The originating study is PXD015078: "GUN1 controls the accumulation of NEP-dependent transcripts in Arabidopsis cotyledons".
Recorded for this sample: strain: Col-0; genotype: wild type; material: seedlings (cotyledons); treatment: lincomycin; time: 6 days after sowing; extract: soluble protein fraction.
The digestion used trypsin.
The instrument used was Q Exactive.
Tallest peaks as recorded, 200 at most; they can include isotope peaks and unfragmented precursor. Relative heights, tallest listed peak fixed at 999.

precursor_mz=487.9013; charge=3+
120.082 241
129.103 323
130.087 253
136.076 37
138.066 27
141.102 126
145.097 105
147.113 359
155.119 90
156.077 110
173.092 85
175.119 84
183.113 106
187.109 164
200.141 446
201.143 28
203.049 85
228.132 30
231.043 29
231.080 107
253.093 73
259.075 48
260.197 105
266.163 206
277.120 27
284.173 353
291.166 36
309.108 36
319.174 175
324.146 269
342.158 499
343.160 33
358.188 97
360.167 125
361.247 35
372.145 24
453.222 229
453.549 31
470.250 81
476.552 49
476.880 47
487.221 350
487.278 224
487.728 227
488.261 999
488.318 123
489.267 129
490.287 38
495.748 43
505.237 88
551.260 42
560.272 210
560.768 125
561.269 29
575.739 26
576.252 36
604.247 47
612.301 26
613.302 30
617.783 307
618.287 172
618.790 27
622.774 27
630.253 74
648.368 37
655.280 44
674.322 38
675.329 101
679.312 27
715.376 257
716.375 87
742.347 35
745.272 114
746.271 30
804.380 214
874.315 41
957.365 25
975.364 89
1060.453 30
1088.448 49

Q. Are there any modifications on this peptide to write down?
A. No modification to report.

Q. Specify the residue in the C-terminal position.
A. That is lysine (K).

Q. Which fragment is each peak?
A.
147.113 y1
260.197 y2
361.247 y3
490.287 y4
495.748 y8 2+
560.272 y9 2+
617.783 y10 2+
674.322 y11 2+
228.132 b2
742.347 b6
129.103 y1-H2O
130.087 y1-NH3
551.260 y9-H2O 2+
200.141 a2
201.143 a2 M+1
618.287 y10 2+ M+1
618.790 y10 2+ M+2

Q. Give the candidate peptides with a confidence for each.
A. NIDERNDDETLK
Match confidence: 99%
Other contenders: nothing close

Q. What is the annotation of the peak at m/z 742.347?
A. m/z 742.347 = b6; the first 6 residues (NIDERN), charge 1+.